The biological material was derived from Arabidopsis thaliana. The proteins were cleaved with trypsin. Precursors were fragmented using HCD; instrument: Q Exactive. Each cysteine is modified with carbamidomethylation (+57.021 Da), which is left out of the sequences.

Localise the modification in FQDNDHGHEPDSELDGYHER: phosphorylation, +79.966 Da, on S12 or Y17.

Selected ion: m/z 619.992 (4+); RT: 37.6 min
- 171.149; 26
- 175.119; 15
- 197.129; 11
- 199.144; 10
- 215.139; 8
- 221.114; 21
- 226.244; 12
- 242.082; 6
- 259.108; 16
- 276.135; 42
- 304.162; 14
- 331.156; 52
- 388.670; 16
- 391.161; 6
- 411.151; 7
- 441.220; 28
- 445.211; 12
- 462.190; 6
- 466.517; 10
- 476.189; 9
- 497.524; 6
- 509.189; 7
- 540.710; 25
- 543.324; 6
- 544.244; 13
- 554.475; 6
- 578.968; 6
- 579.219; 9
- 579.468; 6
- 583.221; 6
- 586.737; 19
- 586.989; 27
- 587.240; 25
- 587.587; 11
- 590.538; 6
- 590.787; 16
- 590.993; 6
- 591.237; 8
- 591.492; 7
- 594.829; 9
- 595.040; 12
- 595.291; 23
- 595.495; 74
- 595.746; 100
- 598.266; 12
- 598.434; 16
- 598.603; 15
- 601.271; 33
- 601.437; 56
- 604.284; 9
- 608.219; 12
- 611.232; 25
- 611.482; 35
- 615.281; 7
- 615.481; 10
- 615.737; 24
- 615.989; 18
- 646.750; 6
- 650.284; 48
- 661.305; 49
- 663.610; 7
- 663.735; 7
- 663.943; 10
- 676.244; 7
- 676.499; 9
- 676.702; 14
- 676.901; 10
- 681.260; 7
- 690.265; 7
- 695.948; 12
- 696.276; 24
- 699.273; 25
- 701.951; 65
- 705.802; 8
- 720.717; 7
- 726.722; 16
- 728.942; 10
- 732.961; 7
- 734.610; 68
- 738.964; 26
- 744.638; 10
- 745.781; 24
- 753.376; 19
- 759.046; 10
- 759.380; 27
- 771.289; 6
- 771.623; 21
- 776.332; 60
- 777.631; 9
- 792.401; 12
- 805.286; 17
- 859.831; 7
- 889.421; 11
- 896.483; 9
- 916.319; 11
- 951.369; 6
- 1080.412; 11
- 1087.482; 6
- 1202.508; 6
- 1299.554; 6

ion(s): y5^2 at 331.156, y5 at 661.305 and y6 at 776.332 | fits: S12 | does not fit: Y17. Assigned site S12: FQDNDHGHEPDS(ph)ELDGYHER.

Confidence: firm, 99%
Identified fragments:
175.119: y1
221.114: y3^2
259.108: b2-NH3
276.135: b2
304.162: y2
331.156: y5^2
388.670: y6^2
391.161: b3
441.220: y3
445.211: y7^2
466.517: y11^3
476.189: b8^2
540.710: b9^2
544.244: y9-H3PO4^2
583.221: y19^4
595.495: parent-H3PO4^4
595.746: parent-H3PO4^4 iso1
604.284: y4
615.737: parent-NH3^4
615.989: parent-NH3^4 iso1
646.750: b11^2
650.284: y11-H3PO4^2
661.305: y5
681.260: b12-H3PO4^2
690.265: y11-H2O^2
699.273: y11^2
734.610: y18^3
745.781: b13-H3PO4^2
776.332: y6
859.831: b15-H3PO4^2
889.421: y7
951.369: b8
1080.412: b9
1087.482: y9-H3PO4
1202.508: y10-H3PO4
1299.554: y11-H3PO4